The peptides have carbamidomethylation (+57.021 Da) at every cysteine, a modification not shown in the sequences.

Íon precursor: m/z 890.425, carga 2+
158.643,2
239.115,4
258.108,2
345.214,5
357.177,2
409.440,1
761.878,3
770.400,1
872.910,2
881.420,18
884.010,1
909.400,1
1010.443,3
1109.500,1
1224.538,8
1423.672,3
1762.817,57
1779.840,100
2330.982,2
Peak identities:
| m/z | ion |
|---|---|
| 345.214 | y3 +PTK |
| 909.400 | y8 |
| 1010.443 | y9 +T |
| 1109.500 | y10 +V |
| 1224.538 | y11 +D |
| 1423.672 | y13 +AK |
| 761.878 | y14^2 +V |
| 258.108 | b2 +QE |
| 357.177 | b3 +V |
| 770.400 | b7 |
| 881.420 | prec-H2O^2 |
| 1779.840 | prec |
Proposed sequence: QEVAKDVTSETSCPTK - 0.90
PTMs: only the fixed ones; Molecular formula: C72H122N20O30S; Theoretical neutral mass: 1778.8356 Da; Matched intensity: 68%; Bonds covered: 7 of 15; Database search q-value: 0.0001; Protein match: PDZ domain-containing protein 8 (PDZD8, Q8NEN9); Location: 655-670; Protein's organism: Homo sapiens; Measured neutral mass: 1778.835 Da; Stretches of unproven order: Q1-E2, A4-K5, S9-C13, P14-K16

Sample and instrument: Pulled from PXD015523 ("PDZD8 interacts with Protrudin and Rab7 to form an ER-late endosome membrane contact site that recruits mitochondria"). Species sampled: Homo sapiens. Protein digestion was performed with trypsin. Spectra were acquired on Q Exactive Plus. Fragment m/z values are singly charged equivalents where a charge could be assigned, and as recorded otherwise.